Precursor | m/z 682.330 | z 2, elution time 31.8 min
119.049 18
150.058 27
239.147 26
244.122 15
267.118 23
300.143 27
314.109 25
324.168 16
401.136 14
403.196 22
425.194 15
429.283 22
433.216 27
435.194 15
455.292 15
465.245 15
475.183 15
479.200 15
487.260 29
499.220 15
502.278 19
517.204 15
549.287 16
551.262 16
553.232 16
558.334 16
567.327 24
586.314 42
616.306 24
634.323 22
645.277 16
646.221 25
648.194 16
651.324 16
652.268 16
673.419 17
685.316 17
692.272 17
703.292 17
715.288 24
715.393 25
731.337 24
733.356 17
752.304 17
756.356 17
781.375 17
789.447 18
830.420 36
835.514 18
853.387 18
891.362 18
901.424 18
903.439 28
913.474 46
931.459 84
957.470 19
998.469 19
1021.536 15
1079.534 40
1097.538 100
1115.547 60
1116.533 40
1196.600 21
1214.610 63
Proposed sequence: VPIFEEDTPSVM - secure, 98%
Modified residues: none
Monoisotopic mass: 1362.6377 Da
Matched intensity: 42%
Backbone bonds with an ion: 6 of 11
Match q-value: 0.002
Protein: Transmembrane protein 154 (TMEM154, Q6P9G4)
Residues: 131-142
Residues whose order the peaks leave open: V1-E5, P9-S10
Fragment matches:
119.049 18 ?
150.058 27 y1
239.147 26 ?
244.122 15 ?
267.118 23 ?
300.143 27 ?
314.109 25 ?
324.168 16 ?
401.136 14 ?
403.196 22 ?
425.194 15 ?
429.283 22 ?
433.216 27 y4
435.194 15 ?
455.292 15 ?
465.245 15 ?
475.183 15 ?
479.200 15 ?
487.260 29 int. PIFE
499.220 15 ?
502.278 19 ?
517.204 15 ?
549.287 16 ?
551.262 16 ?
553.232 16 ?
558.334 16 a5
567.327 24 ?
586.314 42 b5
616.306 24 int. PIFEE
634.323 22 ?
645.277 16 ?
646.221 25 ?
648.194 16 ?
651.324 16 ?
652.268 16 ?
673.419 17 ?
685.316 17 ?
692.272 17 ?
703.292 17 ?
715.288 24 ?
715.393 25 b6
731.337 24 int. PIFEED
733.356 17 ?
752.304 17 ?
756.356 17 ?
781.375 17 ?
789.447 18 ?
830.420 36 b7
835.514 18 ?
853.387 18 ?
891.362 18 ?
901.424 18 ?
903.439 28 ?
913.474 46 b8-H2O
931.459 84 b8
957.470 19 ?
998.469 19 ?
1021.536 15 ?
1079.534 40 ?
1097.538 100 b10-H2O
1115.547 60 b10
1116.533 40 b10 M+1
1196.600 21 b11-H2O
1214.610 63 b11

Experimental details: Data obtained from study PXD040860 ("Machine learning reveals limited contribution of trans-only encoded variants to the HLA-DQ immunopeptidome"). The sample was taken from Homo sapiens. Recorded for this sample: run type: fraction series; strain: IHW09023; material: HLA-homozygous B lymphoblastoid cells; medium: RPMI with 15% fetal bovine serum and sodium pyruvate; extract: HLA-DQ-bound peptides (SPVL3 antibody affinity eluate); fraction: RP-HPLC fraction 23. Digestion: none; peptides measured without protease treatment. Instrument | TripleTOF 5600.